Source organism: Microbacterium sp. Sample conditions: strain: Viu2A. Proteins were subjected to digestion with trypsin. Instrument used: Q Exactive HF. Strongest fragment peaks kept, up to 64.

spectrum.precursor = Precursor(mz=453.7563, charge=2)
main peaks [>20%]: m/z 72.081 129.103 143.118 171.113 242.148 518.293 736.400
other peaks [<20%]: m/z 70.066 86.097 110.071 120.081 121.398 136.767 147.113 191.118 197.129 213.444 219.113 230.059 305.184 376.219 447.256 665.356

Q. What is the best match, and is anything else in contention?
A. VAAFAAASAK (0.99)

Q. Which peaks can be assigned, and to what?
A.
m/z 72.081: V immonium
m/z 171.113: b2
m/z 143.118: a2
m/z 736.400: y8
m/z 518.293: y6
m/z 129.103: y1-H2O
m/z 242.148: b3
m/z 120.081: F immonium
m/z 665.356: y7
m/z 191.118: int(AF-CO)
m/z 147.113: y1
m/z 447.256: y5
m/z 305.184: y3
m/z 219.113: int(AF)
m/z 376.219: y4

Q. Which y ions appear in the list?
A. y1, y3, y4, y5, y6, y7 and y8.

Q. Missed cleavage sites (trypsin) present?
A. No missed cleavages.

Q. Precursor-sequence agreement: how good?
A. From the calculated m/z, 453.7558, an error of +1.1 ppm follows.

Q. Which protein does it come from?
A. Enoyl-CoA hydratase (DC432_03080, A0A2T7WWZ5, Microbacterium testaceum), residues 246 to 255; it is shared, with other genes numbering 5.